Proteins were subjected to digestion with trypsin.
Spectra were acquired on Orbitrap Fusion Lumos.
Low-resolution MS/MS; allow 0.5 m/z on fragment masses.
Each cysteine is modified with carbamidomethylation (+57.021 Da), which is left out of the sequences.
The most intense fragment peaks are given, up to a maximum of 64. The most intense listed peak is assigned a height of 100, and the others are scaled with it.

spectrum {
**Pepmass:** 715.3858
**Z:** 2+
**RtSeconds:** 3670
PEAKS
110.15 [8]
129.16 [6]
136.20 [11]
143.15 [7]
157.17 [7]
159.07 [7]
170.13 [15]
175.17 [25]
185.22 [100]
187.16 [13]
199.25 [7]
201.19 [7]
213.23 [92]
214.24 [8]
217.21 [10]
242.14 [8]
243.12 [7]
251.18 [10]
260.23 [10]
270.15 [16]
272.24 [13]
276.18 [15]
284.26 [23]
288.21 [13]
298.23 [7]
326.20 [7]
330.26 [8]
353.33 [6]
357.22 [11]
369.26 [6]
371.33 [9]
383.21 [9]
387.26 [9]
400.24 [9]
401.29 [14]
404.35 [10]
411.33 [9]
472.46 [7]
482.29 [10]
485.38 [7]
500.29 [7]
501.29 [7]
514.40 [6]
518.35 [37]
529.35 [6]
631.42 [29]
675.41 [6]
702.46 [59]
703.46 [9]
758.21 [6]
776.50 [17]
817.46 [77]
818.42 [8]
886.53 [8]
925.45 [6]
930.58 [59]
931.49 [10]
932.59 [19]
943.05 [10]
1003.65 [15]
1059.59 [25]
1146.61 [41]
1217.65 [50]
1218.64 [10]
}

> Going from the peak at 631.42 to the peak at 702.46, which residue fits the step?
Between the peaks lies a gap of 71.04, matching alanine (A), for which the residue mass is 71.04.

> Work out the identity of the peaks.
| m/z | ion |
|---|---|
| 157.17 | y1-18 |
| 175.17 | y1 |
| 185.22 | a2 |
| 213.23 | b2 |
| 276.18 | y2 |
| 284.26 | b3 |
| 353.33 | b4-18 |
| 371.33 | b4 |
| 387.26 | y3-17 |
| 404.35 | y3 |
| 472.46 | a5 |
| 482.29 | b5-18 |
| 518.35 | y4 |
| 631.42 | y5 |
| 702.46 | y6 |
| 703.46 | y6 13C |
| 817.46 | y7 |
| 818.42 | y7 13C |
| 930.58 | y8 |
| 931.49 | y8 13C |
| 1059.59 | y9 |
| 1146.61 | y10 |
| 1217.65 | y11 |
| 1218.64 | y11 13C |

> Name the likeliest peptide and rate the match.
  VLASELDALNQTR | 99%

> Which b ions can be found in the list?
b2, b3 and b4.

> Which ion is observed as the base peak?
Peak at m/z 185.22, assigned a2: the first 2 residues (VL), charge 1+, minus CO.

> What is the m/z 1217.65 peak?
mz=1217.65; ion=y11; description=the last 11 residues (ASELDALNQTR), charge 1+

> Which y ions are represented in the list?
y1, y2, y3, y4, y5, y6, y7, y8, y9, y10 and y11.